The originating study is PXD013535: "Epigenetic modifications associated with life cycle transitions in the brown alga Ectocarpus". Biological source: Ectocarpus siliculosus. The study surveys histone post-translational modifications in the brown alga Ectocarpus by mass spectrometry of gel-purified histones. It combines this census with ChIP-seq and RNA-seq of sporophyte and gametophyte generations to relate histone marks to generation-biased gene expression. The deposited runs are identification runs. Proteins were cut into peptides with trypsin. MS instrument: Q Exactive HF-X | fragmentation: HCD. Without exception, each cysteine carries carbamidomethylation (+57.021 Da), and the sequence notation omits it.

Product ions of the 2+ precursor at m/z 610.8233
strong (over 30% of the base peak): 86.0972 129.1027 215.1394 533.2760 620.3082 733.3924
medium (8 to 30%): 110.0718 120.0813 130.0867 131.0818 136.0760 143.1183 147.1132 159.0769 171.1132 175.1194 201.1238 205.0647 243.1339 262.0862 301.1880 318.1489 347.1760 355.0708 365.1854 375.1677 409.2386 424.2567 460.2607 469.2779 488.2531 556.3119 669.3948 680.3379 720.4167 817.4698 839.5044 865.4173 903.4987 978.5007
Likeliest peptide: LGM[+15.9949]GLLSPAM[+15.9949]AK
Conf.: 99%
Modifications: oxidation on M3 and oxidation on M10
Theoretical neutral mass: 1219.6305 Da
Error: +1.3 ppm
Matched intensity: 68%
Bond coverage: 8 of 11
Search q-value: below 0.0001
Species: Ectocarpus siliculosus
Observed mass: 1219.632 Da
Order not fixed by the main ion series: L1-G2, P8-A9, M10-A11
Peaks accounted for:
147.1132 → y_1
365.1854 → y_3
533.2760 → y_5
620.3082 → y_6
733.3924 → y_7
903.4987 → y_9
171.1132 → b_2
318.1489 → b_3
375.1677 → b_4
488.2531 → b_5
129.1027 → y_1-H2O
130.0867 → y_1-NH3
201.1238 → y_2-NH3
301.1880 → y_3-CH4SO
347.1760 → y_3-H2O
469.2779 → y_5-CH4SO
556.3119 → y_6-CH4SO
669.3948 → y_7-CH4SO
839.5044 → y_9-CH4SO
424.2567 → b_5-CH4SO
143.1183 → a_2
460.2607 → a_5
205.0647 → internal GM[+15.9949]
262.0862 → internal GM[+15.9949]G
86.0972 → imm. L/I